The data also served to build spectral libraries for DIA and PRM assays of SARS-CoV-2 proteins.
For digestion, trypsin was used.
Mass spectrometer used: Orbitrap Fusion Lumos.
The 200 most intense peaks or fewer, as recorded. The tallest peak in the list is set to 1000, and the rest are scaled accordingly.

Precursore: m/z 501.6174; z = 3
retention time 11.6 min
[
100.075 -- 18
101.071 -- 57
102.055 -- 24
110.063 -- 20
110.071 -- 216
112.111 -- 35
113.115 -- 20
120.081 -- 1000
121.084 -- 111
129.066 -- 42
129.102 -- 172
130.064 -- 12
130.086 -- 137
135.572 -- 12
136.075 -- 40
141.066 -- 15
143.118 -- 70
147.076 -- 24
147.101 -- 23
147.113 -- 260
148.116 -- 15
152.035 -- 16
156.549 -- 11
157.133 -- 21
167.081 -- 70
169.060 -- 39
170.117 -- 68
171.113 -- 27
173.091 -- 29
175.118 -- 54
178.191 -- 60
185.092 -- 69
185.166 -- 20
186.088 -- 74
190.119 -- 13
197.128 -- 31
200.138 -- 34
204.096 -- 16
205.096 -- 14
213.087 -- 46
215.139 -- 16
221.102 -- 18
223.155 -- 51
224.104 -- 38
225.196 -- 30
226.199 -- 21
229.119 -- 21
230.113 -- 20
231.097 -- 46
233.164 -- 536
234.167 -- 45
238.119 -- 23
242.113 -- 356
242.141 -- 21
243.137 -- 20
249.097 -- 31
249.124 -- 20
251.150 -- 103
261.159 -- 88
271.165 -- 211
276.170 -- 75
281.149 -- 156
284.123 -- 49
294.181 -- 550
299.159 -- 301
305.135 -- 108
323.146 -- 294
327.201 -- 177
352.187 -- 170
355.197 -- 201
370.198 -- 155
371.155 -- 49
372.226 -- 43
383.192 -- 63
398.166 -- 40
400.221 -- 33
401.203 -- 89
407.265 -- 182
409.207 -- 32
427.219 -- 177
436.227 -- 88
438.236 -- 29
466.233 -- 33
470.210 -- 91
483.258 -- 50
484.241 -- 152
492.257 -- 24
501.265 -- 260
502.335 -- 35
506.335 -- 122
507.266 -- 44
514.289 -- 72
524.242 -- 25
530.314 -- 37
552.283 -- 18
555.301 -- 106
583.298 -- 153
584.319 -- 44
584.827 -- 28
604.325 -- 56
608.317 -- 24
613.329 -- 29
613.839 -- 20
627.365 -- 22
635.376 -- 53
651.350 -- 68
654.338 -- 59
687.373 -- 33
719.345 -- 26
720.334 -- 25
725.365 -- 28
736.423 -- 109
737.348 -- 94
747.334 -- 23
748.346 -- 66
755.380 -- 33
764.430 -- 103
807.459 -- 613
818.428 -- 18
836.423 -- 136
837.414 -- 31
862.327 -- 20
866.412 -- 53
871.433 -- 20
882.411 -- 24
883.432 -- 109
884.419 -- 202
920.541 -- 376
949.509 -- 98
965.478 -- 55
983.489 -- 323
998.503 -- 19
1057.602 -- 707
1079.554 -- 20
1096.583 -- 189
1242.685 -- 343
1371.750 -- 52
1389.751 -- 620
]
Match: LFGQHLATEVIFK
Estimated confidence: 0.99
Lower-ranked matches: none
Theoretical neutral mass: 1501.8293 Da; Precursor error: +0.7 ppm; Intensity explained: 56%; Bonds covered: 11 of 12; Observed mass: 1501.830 Da
Matched peaks: 101.071 (Q immonium) | 102.055 (E immonium) | 110.071 (H immonium) | 120.081 (F immonium) | 121.084 (F immonium M+1) | 129.102 (y_1-H2O) | 130.086 (y_1-NH3) | 147.113 (y_1) | 148.116 (y_1 M+1) | 173.091 (int. AT) | 186.088 (int. GQ) | 205.096 (int. FG) | 213.087 (int. TE-H2O) | 223.155 (int. HL-CO) | 229.119 (int. EV) | 231.097 (int. TE) | 233.164 (a_2) | 234.167 (a_2 M+1) | 251.150 (int. HL) | 261.159 (b_2) | 276.170 (y_2-H2O) | 294.181 (y_2) | 323.146 (int. GQH) | 401.203 (int. ATEV) | 407.265 (y_3) | 436.227 (int. GQHL) | 506.335 (y_4) | 555.301 (a_5) | 583.298 (b_5) | 613.329 (y_11-NH3 2+) | 635.376 (y_5) | 736.423 (y_6) | 807.459 (y_7) | 920.541 (y_8) | 1057.602 (y_9) | 1079.554 (b_10-NH3) | 1096.583 (b_10) | 1242.685 (y_11) | 1371.750 (y_12-H2O) | 1389.751 (y_12)